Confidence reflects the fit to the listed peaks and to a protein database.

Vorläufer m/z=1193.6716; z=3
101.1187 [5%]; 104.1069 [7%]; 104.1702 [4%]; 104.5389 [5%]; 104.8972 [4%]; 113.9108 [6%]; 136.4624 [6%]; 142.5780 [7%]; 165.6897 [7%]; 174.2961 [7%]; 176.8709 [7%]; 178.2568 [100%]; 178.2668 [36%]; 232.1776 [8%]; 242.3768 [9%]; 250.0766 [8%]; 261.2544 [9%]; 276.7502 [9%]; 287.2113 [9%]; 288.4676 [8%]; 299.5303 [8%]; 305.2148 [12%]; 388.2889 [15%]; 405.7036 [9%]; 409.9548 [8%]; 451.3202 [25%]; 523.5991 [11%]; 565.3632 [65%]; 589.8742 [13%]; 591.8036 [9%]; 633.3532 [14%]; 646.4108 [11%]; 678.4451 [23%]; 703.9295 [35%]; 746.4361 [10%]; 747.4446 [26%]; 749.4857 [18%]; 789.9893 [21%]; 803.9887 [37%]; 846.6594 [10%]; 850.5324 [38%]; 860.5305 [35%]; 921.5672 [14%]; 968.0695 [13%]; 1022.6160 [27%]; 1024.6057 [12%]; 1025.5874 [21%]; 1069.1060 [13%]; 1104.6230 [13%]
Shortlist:
  [TMTpro]-GEAALK[TMTpro]IDSIISQDSAWYTATAINK[TMTpro] (very strong)
Modifications: a TMTpro tag on the N-terminus, a TMTpro tag on K6 and a TMTpro tag on K25
Chemical formula: C142[13C]21H263N33[15N]6O49
Monoisotopic mass: 3577.9813 Da
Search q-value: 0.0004
Organism: Mus musculus
Neutral mass: 3577.993 Da
Order taken from the database: G1-A4, S12-Q13, W17-Y18
Labelled peaks: 305.2148 is cleaved tag, 451.3202 is y1, 565.3632 is y2, 589.8742 is b6++, 633.3532 is b4, 646.4108 is b7++, 678.4451 is y3, 703.9295 is b8++, 746.4361 is b5, 747.4446 is b9++, 749.4857 is y4, 803.9887 is b10++, 850.5324 is y5, 860.5305 is b11++, 921.5672 is y6, 968.0695 is b13++, 1022.6160 is y7, 1025.5874 is b14++, 1069.1060 is b15++, 1104.6230 is b16++

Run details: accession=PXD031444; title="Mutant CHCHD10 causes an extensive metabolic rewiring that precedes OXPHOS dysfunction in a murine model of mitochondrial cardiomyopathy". The sample originates from Mus musculus. The sample: material: heart. Proteolytic enzyme: trypsin. Instrument: Orbitrap Fusion Lumos (fragmentation by HCD).